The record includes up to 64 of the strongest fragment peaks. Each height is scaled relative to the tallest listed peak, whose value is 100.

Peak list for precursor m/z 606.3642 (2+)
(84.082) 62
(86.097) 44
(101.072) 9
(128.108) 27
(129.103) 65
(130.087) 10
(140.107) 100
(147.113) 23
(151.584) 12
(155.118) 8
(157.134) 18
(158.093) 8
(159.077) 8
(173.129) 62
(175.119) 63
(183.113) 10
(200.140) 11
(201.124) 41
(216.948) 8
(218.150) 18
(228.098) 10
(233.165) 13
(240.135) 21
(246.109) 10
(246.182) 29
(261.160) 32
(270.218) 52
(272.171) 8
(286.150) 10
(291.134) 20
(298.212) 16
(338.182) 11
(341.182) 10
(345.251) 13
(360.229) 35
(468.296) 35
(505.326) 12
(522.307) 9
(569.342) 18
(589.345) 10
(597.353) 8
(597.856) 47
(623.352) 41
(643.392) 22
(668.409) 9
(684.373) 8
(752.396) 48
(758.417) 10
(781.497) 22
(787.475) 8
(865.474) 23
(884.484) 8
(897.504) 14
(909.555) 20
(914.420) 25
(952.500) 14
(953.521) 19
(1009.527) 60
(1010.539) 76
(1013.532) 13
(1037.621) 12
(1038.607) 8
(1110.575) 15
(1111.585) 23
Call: K[Propionyl]LRDVLQQR 0.85
Modified residues: propionylation on K1; Formula: C52H94N18O15; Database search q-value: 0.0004; Source protein: Heat shock protein 75 kDa, mitochondrial (TRAP1, Q12931); Residues: 413-421; Organism: Homo sapiens; Neutral mass: 1210.714 Da; Order not shown by the fragments: K1-L2
What each peak is: 86.10 imm(L/I); 101.07 imm(Q); 157.13 a1; 158.09 y1-NH3; 175.12 y1; 270.22 a2; 286.15 y2-NH3; 298.21 b2; 569.34 b4; 597.35 prec-H2O++; 597.86 prec-NH3++; 643.39 y5; 668.41 b5; 758.42 y6; 781.50 b6; 897.50 y7-NH3; 909.56 b7; 1037.62 b8

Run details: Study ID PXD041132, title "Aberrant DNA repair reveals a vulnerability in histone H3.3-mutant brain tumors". Sampled organism(s): Homo sapiens. Proteins were subjected to digestion with trypsin. Instrument and fragmentation method: Q Exactive HF, HCD.